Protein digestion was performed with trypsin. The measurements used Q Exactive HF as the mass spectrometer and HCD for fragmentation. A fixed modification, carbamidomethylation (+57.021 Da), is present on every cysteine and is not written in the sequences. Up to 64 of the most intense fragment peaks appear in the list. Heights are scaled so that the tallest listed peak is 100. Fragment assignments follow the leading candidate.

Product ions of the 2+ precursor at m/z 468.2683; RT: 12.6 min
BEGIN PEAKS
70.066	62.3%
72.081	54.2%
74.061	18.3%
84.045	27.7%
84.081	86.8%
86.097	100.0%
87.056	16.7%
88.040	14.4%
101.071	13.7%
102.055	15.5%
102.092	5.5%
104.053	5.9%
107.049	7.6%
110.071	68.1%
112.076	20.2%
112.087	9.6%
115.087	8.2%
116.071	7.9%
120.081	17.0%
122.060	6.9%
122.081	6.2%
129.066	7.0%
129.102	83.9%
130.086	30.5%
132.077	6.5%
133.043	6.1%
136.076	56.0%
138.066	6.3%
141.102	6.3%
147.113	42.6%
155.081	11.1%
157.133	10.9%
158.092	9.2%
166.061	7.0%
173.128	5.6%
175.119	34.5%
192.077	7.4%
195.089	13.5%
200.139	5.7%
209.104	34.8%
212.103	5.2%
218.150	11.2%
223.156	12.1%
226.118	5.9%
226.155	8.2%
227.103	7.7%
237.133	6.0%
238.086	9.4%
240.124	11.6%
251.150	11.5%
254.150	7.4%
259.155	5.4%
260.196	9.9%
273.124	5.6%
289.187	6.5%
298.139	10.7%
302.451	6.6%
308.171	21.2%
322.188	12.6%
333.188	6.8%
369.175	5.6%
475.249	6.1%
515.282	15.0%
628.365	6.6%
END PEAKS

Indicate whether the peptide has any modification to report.
None.

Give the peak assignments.
86.097 is imm(L/I), 84.081 is imm(K-NH3), 129.102 is y1-H2O+, 110.071 is imm(H), 70.066 is imm(P), 147.113 is y1+, 130.086 is y1-NH3+, 84.045 is imm(E-H2O), 308.171 is b3+, 102.055 is imm(E), 515.282 is y5+, 218.150 is y2+, 298.139 is internal PEA, 628.365 is y6+, 289.187 is y3+, 200.139 is y2-H2O+, 369.175 is internal PEAA

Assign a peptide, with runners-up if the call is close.
LGHLPEAAK
Assignment confidence: 99%

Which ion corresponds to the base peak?
Assignment for m/z 86.097: imm(L/I), i.e. the immonium ion of leucine or isoleucine.